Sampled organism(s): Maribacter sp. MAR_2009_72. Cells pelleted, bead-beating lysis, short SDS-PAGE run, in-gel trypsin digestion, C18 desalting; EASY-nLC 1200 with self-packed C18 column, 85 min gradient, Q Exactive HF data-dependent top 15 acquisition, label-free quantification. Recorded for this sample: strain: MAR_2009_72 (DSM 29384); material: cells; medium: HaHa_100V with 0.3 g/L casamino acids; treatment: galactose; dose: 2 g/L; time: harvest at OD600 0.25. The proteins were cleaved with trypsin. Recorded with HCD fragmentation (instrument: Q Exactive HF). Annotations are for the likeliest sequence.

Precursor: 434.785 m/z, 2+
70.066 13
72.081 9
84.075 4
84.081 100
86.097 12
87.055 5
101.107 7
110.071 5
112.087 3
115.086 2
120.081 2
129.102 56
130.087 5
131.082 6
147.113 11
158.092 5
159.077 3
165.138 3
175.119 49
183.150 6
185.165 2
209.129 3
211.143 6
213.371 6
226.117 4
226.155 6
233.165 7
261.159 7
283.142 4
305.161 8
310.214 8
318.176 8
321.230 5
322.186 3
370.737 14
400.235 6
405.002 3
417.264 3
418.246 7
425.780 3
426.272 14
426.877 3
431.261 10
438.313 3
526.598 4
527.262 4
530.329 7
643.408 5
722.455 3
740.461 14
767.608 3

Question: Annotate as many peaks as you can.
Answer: 147.113 = y_1, 261.159 = y_2, 318.176 = y_3, 431.261 = y_4, 530.329 = y_5, 643.408 = y_6, 740.461 = y_7, 370.737 = y_7++, 226.155 = b_2, 438.313 = b_4, 722.455 = b_7, 129.102 = y_1-H2O, 130.087 = y_1-NH3, 209.129 = b_2-NH3, 321.230 = b_3-H2O, 211.143 = b_4-NH3++, 101.107 = a_1, 425.780 = p-H2O++, 426.272 = p-NH3++, 310.214 = PLV internal, 70.066 = immonium P, 72.081 = immonium V, 84.081 = immonium K-NH3, 86.097 = immonium L/I, 87.055 = immonium N

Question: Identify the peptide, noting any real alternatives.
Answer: KPLVIGNK
How sure: 99%
Other contenders: none found

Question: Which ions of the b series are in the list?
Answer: b2, b4 and b7.

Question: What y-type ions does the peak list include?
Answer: y1, y2, y3, y4, y5, y6 and y7.